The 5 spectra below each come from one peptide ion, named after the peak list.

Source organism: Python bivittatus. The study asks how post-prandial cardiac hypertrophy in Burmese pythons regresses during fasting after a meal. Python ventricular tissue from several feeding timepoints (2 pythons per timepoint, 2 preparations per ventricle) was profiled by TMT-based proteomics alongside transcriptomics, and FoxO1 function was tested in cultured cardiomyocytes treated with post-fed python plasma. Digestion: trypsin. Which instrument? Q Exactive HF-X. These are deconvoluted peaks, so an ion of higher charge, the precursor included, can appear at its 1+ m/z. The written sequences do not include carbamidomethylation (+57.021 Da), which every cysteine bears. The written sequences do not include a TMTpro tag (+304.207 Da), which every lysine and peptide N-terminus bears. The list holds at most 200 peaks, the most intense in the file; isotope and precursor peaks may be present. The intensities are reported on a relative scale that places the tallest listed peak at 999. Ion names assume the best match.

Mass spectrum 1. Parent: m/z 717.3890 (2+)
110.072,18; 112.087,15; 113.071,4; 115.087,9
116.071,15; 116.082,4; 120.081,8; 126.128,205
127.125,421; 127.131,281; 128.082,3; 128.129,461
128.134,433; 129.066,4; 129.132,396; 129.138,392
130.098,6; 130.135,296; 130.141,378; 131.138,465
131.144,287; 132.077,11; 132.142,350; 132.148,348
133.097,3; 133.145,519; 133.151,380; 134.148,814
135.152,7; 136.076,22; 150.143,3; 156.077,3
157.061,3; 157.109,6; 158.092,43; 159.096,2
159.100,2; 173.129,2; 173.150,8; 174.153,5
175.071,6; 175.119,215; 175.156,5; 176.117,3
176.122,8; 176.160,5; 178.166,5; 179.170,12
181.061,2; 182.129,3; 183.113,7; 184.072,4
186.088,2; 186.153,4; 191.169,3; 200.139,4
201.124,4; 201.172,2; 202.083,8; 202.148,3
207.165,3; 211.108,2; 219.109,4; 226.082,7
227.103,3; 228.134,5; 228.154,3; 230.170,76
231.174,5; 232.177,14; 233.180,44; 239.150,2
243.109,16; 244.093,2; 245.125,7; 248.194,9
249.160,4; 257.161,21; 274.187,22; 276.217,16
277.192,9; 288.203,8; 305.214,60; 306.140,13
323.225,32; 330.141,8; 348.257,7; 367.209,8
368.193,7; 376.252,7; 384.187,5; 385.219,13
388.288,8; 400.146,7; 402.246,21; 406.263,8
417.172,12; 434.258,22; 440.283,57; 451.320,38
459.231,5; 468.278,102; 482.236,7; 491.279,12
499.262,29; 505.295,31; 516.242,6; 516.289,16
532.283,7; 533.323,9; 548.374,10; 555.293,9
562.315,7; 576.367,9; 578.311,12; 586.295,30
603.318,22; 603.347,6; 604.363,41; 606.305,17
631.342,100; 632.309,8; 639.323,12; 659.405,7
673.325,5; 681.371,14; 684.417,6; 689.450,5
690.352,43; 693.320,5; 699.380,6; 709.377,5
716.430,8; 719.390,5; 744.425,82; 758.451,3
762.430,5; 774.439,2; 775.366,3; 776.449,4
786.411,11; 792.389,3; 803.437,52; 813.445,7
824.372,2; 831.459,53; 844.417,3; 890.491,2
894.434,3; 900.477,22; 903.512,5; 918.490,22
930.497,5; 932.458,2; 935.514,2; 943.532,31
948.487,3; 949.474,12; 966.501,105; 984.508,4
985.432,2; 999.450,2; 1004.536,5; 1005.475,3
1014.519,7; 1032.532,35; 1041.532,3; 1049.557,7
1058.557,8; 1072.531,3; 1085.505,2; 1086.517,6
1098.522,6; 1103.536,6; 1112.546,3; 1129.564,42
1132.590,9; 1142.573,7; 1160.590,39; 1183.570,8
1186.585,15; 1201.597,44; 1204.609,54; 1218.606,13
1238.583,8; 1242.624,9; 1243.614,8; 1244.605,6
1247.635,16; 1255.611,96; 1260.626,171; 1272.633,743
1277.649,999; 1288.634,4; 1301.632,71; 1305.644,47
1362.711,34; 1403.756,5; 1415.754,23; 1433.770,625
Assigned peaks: y1 = 175.12, y2 = 274.19, y3 = 402.25, y4 = 516.29, y5 = 603.32, y6 = 690.35, y7 = 803.44, y8 = 966.50, b1 = 468.28, b2 = 631.34, b3 = 744.43, b4 = 831.46, b5 = 918.49, b6 = 1032.53, b7 = 1160.59, y1-18 = 157.11, y1-17 = 158.09, y2-17 = 257.16, y3-17 = 385.22, y4-17 = 499.26, y5-17 = 586.30, y6-17 = 673.33, y7-17 = 786.41, y8-18 = 948.49, y8-17 = 949.47, b4-18 = 813.45, b5-18 = 900.48, b6-18 = 1014.52, b7-18 = 1142.57, b8-17 = 1242.62, a1 = 440.28, a2 = 603.35, a5 = 890.49, a6 = 1004.54, a7 = 1132.59, parent = 1433.77, int(SNQ) = 330.14, int(SSNQ) = 417.17, Imm-R-17 = 112.09, Imm-Y = 136.08, whole tag = 305.21, reporter ion = 126.13, reporter ion = 127.13, reporter ion = 127.13, reporter ion = 128.13, reporter ion = 128.13, reporter ion = 129.13, reporter ion = 129.14, reporter ion = 130.14, reporter ion = 130.14, reporter ion = 131.14, reporter ion = 131.14, reporter ion = 132.14, reporter ion = 132.15, reporter ion = 133.15, reporter ion = 133.15, reporter ion = 134.15, reporter ion = 135.15, y1-17+i = 159.10, y1+i = 176.12, b8-17+i = 1243.61, b8-17+2i = 1244.61
Proposed sequence: YYLSSNQVR (confidence 99%)

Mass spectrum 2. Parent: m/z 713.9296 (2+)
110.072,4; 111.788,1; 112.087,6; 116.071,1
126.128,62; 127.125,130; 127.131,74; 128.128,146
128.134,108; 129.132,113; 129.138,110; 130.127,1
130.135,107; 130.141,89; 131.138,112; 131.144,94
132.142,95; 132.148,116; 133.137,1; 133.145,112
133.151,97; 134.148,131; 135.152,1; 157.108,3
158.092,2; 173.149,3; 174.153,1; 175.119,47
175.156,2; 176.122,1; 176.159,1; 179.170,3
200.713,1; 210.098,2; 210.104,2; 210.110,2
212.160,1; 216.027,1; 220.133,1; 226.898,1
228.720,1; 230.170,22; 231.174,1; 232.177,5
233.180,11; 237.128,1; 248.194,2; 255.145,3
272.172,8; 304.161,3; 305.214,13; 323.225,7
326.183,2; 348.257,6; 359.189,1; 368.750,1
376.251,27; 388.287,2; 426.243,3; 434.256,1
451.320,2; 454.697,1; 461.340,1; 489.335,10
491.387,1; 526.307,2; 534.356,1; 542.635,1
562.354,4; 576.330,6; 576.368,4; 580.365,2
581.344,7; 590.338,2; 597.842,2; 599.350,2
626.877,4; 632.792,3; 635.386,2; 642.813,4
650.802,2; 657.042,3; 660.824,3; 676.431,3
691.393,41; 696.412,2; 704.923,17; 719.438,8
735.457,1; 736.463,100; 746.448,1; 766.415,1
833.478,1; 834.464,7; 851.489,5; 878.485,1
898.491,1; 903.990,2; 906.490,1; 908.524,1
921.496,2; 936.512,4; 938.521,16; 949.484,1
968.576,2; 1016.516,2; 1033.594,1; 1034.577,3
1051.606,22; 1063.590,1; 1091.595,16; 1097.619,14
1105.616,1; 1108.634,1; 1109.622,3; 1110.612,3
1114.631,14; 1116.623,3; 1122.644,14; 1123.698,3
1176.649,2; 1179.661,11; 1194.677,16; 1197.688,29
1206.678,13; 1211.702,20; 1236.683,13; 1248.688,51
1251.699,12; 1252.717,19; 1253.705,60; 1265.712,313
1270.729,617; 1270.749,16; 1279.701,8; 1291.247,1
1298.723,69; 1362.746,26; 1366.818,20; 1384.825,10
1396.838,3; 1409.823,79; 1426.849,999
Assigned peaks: y1 = 175.12, y2 = 304.16, y3 = 736.46, y4 = 851.49, y5 = 938.52, y6 = 1051.61, y6(2+) = 526.31, b1 = 376.25, b2 = 489.34, b3 = 576.37, b4 = 691.39, b5 = 1123.70, b5(2+) = 562.35, b6(2+) = 626.88, y1-18 = 157.11, y1-17 = 158.09, y3-17 = 719.44, y4-18 = 833.48, y4-17 = 834.46, y5-17 = 921.50, y6-18 = 1033.59, y6-17 = 1034.58, a1 = 348.26, a2 = 461.34, parent-18(2+) = 704.92, parent = 1426.85, Imm-R-17 = 112.09, whole tag = 305.21, reporter ion = 126.13, reporter ion = 127.13, reporter ion = 127.13, reporter ion = 128.13, reporter ion = 128.13, reporter ion = 129.13, reporter ion = 129.14, reporter ion = 130.14, reporter ion = 130.14, reporter ion = 131.14, reporter ion = 131.14, reporter ion = 132.14, reporter ion = 132.15, reporter ion = 133.14, reporter ion = 133.15, reporter ion = 133.15, reporter ion = 134.15, reporter ion = 135.15, y1+i = 176.12
Proposed sequence: ALSDKER (confidence 90%)

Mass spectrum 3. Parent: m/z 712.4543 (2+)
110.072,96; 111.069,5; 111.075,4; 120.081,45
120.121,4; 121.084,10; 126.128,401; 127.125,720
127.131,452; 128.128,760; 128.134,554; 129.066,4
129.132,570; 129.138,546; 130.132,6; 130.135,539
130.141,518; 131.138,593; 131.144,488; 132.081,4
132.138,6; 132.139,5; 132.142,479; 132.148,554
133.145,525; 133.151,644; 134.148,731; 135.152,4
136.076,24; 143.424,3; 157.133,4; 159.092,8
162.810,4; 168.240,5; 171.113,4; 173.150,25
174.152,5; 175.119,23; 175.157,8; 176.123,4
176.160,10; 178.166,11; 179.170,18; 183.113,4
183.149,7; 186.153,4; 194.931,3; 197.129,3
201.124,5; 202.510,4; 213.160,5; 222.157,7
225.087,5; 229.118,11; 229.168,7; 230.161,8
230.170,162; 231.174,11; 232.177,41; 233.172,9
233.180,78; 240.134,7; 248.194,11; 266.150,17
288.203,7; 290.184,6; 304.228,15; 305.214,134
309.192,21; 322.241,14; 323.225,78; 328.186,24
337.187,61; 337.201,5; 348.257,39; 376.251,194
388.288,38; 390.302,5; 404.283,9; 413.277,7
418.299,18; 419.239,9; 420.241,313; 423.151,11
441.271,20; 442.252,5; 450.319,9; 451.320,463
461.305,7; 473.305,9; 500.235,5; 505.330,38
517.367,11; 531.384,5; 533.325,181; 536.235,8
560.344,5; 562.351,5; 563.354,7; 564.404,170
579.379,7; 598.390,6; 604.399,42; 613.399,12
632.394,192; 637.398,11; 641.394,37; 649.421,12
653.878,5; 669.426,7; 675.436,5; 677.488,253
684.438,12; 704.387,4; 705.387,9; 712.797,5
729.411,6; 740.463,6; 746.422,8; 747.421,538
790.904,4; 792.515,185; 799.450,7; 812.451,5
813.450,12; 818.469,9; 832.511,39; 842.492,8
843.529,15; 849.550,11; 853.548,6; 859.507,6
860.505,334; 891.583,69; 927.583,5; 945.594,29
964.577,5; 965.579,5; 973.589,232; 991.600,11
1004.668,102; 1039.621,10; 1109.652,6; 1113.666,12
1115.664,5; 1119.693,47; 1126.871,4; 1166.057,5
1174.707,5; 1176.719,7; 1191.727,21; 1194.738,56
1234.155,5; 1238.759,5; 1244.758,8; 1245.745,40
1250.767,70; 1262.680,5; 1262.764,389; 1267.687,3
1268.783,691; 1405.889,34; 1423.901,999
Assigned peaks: y1 = 451.32, y2 = 564.40, y3 = 677.49, y4 = 792.52, y5 = 891.58, y6 = 1004.67, b1 = 420.24, b2 = 533.33, b3 = 632.39, b4 = 747.42, b5 = 860.51, b6 = 973.59, b4-18 = 729.41, b5-18 = 842.49, a2 = 505.33, a3 = 604.40, a5 = 832.51, a6 = 945.59, parent = 1423.90, int(DL-28) = 201.12, int(LV) = 213.16, int(DL) = 229.12, int(LVD) = 328.19, int(LVDL) = 441.27, whole tag = 305.21, reporter ion = 126.13, reporter ion = 127.13, reporter ion = 127.13, reporter ion = 128.13, reporter ion = 128.13, reporter ion = 129.13, reporter ion = 129.14, reporter ion = 130.13, reporter ion = 130.14, reporter ion = 130.14, reporter ion = 131.14, reporter ion = 131.14, reporter ion = 132.14, reporter ion = 132.14, reporter ion = 132.14, reporter ion = 132.15, reporter ion = 133.15, reporter ion = 133.15, reporter ion = 134.15, reporter ion = 135.15
Proposed sequence: DLVDLIK (confidence 99%)

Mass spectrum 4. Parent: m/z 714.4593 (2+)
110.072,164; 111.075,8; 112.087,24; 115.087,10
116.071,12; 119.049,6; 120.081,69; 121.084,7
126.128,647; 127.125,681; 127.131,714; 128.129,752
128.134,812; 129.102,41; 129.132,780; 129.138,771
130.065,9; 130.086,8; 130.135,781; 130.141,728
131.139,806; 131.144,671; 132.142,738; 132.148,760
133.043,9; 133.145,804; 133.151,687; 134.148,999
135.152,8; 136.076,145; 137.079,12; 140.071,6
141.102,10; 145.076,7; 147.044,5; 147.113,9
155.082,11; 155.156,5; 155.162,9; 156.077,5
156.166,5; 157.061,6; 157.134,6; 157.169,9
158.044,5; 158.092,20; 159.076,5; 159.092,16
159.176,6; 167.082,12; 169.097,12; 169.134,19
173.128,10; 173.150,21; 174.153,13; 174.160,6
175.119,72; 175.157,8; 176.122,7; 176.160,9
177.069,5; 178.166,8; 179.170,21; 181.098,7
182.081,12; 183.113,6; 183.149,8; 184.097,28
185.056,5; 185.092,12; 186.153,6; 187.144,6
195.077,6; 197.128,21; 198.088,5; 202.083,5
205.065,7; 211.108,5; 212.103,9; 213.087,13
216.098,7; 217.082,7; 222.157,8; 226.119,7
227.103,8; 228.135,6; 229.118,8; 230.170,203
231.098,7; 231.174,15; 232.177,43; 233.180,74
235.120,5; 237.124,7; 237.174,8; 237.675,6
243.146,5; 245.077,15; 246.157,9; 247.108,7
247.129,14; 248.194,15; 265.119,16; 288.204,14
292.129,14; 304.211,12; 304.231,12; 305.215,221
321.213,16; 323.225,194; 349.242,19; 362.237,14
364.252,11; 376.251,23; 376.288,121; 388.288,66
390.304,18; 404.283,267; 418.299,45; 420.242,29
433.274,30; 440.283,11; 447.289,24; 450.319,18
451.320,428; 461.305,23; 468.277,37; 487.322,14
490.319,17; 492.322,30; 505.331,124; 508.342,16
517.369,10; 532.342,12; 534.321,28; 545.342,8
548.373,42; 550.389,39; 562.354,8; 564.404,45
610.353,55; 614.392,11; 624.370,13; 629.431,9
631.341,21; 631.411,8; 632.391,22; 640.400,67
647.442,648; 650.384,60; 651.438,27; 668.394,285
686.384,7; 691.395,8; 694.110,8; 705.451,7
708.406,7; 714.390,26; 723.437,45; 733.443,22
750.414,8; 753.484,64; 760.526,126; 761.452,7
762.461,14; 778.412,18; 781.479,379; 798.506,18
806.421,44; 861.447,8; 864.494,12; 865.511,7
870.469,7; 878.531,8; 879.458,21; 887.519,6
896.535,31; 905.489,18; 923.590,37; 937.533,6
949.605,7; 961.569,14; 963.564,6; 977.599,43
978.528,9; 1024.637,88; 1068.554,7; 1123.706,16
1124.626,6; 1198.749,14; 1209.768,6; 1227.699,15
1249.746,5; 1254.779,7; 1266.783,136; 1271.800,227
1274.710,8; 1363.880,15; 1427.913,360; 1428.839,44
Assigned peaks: y1 = 451.32, y2 = 550.39, y3 = 647.44, y4 = 760.53, y5 = 923.59, y6 = 1024.64, b1 = 404.28, b2 = 505.33, b3 = 668.39, b4 = 781.48, b5 = 878.53, b6 = 977.60, y3-18 = 629.43, b2-18 = 487.32, b3-18 = 650.38, a1 = 376.29, a3 = 640.40, a4 = 753.48, a6 = 949.61, parent-18(2+) = 705.45, parent = 1427.91, int(PV-28) = 169.13, int(PV) = 197.13, int(TY-28) = 237.12, int(TY-18) = 247.11, int(TY) = 265.12, Imm-Y = 136.08, whole tag = 305.22, reporter ion = 126.13, reporter ion = 127.13, reporter ion = 127.13, reporter ion = 128.13, reporter ion = 128.13, reporter ion = 129.13, reporter ion = 129.14, reporter ion = 130.14, reporter ion = 130.14, reporter ion = 131.14, reporter ion = 131.14, reporter ion = 132.14, reporter ion = 132.15, reporter ion = 133.15, reporter ion = 133.15, reporter ion = 134.15, reporter ion = 135.15, Imm-Y+i = 137.08
Proposed sequence: VTYLPVK (confidence 99%)

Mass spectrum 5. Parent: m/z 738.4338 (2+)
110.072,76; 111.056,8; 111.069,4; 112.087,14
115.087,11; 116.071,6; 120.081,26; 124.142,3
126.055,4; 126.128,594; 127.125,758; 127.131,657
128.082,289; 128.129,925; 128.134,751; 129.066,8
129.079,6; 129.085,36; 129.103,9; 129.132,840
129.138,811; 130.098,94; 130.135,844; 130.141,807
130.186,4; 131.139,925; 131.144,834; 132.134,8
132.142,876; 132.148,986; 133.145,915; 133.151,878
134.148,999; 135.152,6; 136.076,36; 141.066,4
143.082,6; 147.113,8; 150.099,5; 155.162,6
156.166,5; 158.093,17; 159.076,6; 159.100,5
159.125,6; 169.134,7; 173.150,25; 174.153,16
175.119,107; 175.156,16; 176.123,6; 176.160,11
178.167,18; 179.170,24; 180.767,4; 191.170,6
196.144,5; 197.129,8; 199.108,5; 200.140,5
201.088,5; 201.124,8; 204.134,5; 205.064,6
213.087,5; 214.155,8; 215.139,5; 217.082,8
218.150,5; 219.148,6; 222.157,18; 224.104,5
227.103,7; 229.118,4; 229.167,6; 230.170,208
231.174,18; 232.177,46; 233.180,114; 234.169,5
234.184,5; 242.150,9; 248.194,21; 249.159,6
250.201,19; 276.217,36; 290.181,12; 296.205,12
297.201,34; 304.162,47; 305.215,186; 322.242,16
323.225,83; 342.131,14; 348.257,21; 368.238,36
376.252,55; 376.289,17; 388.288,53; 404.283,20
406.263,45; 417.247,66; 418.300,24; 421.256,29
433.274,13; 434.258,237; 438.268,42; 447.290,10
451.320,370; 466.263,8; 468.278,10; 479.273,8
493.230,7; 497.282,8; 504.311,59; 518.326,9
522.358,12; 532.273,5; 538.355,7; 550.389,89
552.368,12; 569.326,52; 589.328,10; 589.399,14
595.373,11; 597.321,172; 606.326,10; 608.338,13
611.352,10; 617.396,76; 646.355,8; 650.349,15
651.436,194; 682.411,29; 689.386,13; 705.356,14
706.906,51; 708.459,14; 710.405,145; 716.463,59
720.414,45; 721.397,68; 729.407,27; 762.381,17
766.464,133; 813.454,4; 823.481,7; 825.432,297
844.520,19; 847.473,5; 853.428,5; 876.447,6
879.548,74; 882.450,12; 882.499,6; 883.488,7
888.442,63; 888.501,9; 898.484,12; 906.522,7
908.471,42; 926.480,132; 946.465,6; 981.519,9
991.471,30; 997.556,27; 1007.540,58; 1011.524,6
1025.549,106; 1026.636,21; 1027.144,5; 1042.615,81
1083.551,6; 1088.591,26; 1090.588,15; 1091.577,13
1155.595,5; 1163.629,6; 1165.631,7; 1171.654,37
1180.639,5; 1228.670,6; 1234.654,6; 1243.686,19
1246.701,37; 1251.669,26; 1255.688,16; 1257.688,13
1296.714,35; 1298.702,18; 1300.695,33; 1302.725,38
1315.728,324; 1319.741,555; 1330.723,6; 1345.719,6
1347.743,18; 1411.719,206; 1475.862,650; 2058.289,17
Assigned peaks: y1 = 451.32, y2 = 550.39, y3 = 651.44, y4 = 766.46, y5 = 879.55, y6 = 1042.62, b1 = 434.26, b2 = 597.32, b3 = 710.41, b4 = 825.43, b5 = 926.48, b6 = 1025.55, b5-18 = 908.47, b6-18 = 1007.54, a1 = 406.26, a2 = 569.33, a3 = 682.41, a5 = 898.48, a6 = 997.56, parent = 1475.86, int(YIDT) = 493.23, Imm-Y = 136.08, whole tag = 305.22, reporter ion = 126.13, reporter ion = 127.13, reporter ion = 127.13, reporter ion = 128.13, reporter ion = 128.13, reporter ion = 129.13, reporter ion = 129.14, reporter ion = 130.14, reporter ion = 130.14, reporter ion = 131.14, reporter ion = 131.14, reporter ion = 132.13, reporter ion = 132.14, reporter ion = 132.15, reporter ion = 133.15, reporter ion = 133.15, reporter ion = 134.15, reporter ion = 135.15
Proposed sequence: EYIDTVK (confidence 99%)